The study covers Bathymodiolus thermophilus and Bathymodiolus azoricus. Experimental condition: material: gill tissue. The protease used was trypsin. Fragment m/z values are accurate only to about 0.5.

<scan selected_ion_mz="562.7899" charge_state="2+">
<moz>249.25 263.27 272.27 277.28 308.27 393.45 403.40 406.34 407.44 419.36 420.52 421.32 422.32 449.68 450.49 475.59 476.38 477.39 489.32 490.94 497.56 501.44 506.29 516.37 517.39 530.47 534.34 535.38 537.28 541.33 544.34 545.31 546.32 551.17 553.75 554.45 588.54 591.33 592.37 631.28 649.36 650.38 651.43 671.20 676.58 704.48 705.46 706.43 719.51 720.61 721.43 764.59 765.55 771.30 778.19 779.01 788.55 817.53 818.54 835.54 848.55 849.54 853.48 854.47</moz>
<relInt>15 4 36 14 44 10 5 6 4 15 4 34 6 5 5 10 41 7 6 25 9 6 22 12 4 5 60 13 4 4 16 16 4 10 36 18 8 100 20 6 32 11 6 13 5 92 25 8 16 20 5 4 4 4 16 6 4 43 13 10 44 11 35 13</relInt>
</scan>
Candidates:
* SGYLLDGFPR (0.99)
Modified residues: none
Molecular formula: C52H77N13O15
Error: -0.9 ppm
Intensity explained: 67%
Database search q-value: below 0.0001
Peak annotations:
y(2)	272.27
y(3)	419.36
y(4)	476.38
y(5)	591.33
y(6)	704.48
y(7)	817.53
y(8) 2+	490.94
b(3)	308.27
b(4)	421.32
b(5)	534.34
b(6)	649.36
b(7)	706.43
b(8)	853.48
b(4)-H2O	403.40
b(5)-H2O	516.37
b(8)-H2O	835.54
parent-H2O 2+	553.75
y(3) 13C	420.52
b(4) 13C	422.32
y(4) 13C	477.39
b(5)-H2O 13C	517.39
b(5) 13C	535.38
y(5) 13C	592.37
b(6) 13C	650.38
y(6) 13C	705.46
y(7) 13C	818.54
b(8) 13C	854.47